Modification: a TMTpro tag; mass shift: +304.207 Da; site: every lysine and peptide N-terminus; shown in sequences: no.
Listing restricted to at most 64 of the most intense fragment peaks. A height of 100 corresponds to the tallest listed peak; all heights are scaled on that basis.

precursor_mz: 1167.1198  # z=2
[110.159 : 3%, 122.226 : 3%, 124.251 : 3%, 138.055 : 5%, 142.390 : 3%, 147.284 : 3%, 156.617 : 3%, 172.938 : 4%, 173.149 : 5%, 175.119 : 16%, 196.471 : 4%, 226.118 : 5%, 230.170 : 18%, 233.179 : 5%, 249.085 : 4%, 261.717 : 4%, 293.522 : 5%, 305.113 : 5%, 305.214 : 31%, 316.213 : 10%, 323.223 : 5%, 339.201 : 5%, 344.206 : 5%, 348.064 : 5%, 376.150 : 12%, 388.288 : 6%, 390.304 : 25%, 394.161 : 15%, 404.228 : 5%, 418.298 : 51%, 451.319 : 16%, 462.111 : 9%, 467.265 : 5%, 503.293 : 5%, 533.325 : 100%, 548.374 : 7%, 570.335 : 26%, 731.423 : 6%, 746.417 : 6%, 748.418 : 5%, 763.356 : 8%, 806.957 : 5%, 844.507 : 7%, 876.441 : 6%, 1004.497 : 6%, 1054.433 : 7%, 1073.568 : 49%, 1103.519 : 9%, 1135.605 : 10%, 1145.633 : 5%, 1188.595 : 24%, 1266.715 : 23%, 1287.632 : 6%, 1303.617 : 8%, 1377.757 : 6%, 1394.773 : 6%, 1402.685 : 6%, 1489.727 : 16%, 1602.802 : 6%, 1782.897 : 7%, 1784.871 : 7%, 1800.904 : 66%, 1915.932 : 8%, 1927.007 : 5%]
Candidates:
1. LDPTLSVDDLANSGQVGTAR [very high]
PTMs: only the fixed ones; Error: +2.4 ppm; Explained intensity: 58%; Cleavages seen: 11 of 19; Species: Mus musculus; Neutral mass: 2332.225 Da; Stretches of unproven order: P3-T4, L10-Q15, G17-A19
Fragment matches:
175.119: y1
404.228: y4
503.293: y5
1073.568: y11
1188.595: y12
1303.617: y13
1402.685: y14
1489.727: y15
1602.802: y16
1800.904: y18
1915.932: y19
418.298: b1
533.325: b2
731.423: b4
844.507: b5
1145.633: b8
1782.897: y18-H2O
390.304: a1
305.214: whole tag

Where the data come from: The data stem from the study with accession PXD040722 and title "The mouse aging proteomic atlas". Sample from Mus musculus. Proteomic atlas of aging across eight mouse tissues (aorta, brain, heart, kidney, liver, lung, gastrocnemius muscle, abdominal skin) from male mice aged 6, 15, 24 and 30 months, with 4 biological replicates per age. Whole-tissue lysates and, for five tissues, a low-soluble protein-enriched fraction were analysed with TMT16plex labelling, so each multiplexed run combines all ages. The peptides come from proteins digested with trypsin. The experiment used Orbitrap Fusion Lumos as its mass spectrometer.